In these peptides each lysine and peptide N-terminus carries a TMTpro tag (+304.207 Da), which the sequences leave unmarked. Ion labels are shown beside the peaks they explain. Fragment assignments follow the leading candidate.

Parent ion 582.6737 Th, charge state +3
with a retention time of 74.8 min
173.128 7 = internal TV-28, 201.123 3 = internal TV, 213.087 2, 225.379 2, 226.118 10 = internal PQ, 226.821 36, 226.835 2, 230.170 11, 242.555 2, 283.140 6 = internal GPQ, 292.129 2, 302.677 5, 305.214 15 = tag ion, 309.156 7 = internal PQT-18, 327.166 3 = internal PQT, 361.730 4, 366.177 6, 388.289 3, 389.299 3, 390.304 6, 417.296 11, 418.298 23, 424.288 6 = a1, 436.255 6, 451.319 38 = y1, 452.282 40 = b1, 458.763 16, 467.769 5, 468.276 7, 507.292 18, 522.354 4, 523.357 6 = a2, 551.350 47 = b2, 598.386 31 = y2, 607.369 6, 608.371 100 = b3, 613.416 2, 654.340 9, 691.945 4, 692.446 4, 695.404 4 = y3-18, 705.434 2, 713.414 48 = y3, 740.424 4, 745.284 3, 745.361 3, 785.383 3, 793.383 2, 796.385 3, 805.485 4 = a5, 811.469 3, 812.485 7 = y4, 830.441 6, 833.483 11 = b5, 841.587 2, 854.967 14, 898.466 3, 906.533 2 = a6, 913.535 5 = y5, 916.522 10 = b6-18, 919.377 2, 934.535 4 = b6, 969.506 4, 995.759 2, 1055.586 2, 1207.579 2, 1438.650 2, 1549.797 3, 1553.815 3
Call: FVGPQTVDFK
Conf.: very high
PTMs: only the fixed ones
Chemical formula: C70[13C]14H130N14[15N]4O21
Calculated monoisotopic mass: 1745.0009 Da
Matched intensity: 61%
Neutral mass: 1744.999 Da
Stretches of unproven order: P4-Q5

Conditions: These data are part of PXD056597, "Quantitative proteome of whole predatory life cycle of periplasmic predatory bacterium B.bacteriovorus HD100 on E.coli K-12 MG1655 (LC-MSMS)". Sample organism: Bdellovibrio bacteriovorus HD100. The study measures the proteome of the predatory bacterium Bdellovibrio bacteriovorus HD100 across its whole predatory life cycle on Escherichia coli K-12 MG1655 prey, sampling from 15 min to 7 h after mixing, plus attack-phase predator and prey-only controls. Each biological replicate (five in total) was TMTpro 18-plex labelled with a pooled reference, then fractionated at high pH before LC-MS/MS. Sample details: strain: HD100 and K-12 MG1655; material: cell pellet; genotype: wild type; medium: Ca/HEPES buffer. Cleaved with trypsin. MS instrument: Orbitrap Fusion Lumos.